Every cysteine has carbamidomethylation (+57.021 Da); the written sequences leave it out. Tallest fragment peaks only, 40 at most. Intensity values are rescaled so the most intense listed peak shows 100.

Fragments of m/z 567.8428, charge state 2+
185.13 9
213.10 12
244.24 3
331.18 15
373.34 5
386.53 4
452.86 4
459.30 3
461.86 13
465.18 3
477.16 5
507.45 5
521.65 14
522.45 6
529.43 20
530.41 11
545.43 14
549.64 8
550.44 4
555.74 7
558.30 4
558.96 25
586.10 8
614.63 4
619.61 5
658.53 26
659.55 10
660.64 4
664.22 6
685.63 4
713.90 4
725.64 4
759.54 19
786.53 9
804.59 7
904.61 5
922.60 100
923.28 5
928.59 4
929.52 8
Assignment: IVYTLTLSPK (99%)
PTMs: none
Elemental formula: C54H91N11O15
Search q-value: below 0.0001
Observed mass: 1133.671 Da
Order not fixed by the main ion series: I1-V2, T6-L7, P9-K10
Peak labels:
185.13 9 a2
213.10 12 b2
244.24 3 y2
331.18 15 y3
373.34 5 none
386.53 4 none
452.86 4 none
459.30 3 b4-H2O
461.86 13 y8++
465.18 3 none
477.16 5 none
507.45 5 none
521.65 14 none
522.45 6 none
529.43 20 none
530.41 11 none
545.43 14 y5
549.64 8 none
550.44 4 none
555.74 7 none
558.30 4 none
558.96 25 precursor-H2O++
586.10 8 none
614.63 4 none
619.61 5 none
658.53 26 y6
659.55 10 y6 iso1
660.64 4 none
664.22 6 none
685.63 4 none
713.90 4 none
725.64 4 none
759.54 19 y7
786.53 9 b7-H2O
804.59 7 b7
904.61 5 y8-H2O
922.60 100 y8
923.28 5 none
928.59 4 none
929.52 8 none

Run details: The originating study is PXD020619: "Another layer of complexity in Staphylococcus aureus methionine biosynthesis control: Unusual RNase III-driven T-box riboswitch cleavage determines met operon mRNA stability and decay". Species sampled: Staphylococcus aureus subsp. aureus str. Newman. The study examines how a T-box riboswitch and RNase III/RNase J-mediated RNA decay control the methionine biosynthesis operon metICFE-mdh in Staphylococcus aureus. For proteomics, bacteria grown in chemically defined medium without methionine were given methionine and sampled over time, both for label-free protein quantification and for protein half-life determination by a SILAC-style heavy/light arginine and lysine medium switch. Peptides were generated by digestion with trypsin. MS/MS fragmentation: CID. MS2 resolution: low (0.5 m/z tolerance).